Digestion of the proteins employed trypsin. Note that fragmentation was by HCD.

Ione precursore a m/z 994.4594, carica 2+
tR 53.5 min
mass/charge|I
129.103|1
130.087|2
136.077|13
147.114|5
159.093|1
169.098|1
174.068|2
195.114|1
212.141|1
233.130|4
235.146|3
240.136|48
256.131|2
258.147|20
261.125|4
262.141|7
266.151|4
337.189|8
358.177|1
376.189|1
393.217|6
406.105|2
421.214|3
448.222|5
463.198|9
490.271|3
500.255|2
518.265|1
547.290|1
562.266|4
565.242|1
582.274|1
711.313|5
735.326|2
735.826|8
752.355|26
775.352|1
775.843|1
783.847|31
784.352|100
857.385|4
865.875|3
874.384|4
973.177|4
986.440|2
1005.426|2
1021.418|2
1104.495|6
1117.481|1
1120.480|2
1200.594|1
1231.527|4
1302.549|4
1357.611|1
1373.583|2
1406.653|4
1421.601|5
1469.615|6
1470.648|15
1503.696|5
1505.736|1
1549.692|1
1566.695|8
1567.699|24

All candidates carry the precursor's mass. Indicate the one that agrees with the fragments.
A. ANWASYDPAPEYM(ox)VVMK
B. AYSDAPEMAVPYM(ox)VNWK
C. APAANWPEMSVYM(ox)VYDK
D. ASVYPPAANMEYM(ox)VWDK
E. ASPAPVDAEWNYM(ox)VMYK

Answer: D

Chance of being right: 0.99
Explained peaks:
m/z 147.114: y1
m/z 262.141: y2
m/z 448.222: y3
m/z 547.290: y4
m/z 857.385: y6
m/z 986.440: y7
m/z 1117.481: y8
m/z 1231.527: y9
m/z 1302.549: y10
m/z 1373.583: y11
m/z 1470.648: y12
m/z 735.826: y12^2
m/z 1567.699: y13
m/z 784.352: y13^2
m/z 865.875: y14^2
m/z 258.147: b3
m/z 421.214: b4
m/z 518.265: b5
m/z 129.103: y1-H2O
m/z 130.087: y1-NH3
m/z 1406.653: y12-CH4SO
m/z 1503.696: y13-CH4SO
m/z 1549.692: y13-H2O
m/z 752.355: y13-CH4SO^2
m/z 775.352: y13-H2O^2
m/z 775.843: y13-NH3^2
m/z 240.136: b3-H2O
m/z 500.255: b5-H2O
m/z 393.217: a4
m/z 490.271: a5
m/z 169.098: int(PA)
m/z 195.114: int(PP)
m/z 233.130: int(YP-CO)
m/z 261.125: int(YP)
m/z 266.151: int(PPA)
m/z 337.189: int(PPAA)
m/z 358.177: int(YPP)
m/z 582.274: int(PPAANM)
m/z 136.077: immonium Y
m/z 159.093: immonium W